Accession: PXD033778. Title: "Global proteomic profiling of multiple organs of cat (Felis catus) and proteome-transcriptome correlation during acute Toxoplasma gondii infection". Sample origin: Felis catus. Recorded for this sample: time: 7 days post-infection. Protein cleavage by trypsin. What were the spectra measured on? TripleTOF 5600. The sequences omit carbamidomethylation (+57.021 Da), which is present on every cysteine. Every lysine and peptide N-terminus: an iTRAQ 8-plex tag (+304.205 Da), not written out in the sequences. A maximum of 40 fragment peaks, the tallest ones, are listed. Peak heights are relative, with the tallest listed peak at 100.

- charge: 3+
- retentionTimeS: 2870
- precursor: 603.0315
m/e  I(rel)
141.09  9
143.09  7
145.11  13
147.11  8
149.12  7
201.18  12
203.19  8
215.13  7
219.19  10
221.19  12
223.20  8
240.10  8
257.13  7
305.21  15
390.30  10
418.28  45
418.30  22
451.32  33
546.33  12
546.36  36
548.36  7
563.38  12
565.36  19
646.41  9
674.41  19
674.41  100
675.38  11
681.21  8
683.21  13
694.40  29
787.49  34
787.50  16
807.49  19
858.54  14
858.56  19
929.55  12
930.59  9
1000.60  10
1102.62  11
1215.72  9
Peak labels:
ion	m/z
y1	451.32
y2	565.36
y3	694.40
y4	807.49
b1	418.30
b2	546.36
b3	674.41
b4	787.49
b5	858.54
b7	1000.60
a1	390.30
a3	646.41
int. QQ	257.13
Sequence: LQQIAAALENK, probability 99%
Precursor error: -5.4 ppm; Matched intensity: 51%; Organism: Felis catus; Neutral mass: 1806.073 Da; Order not fixed by the main ion series: none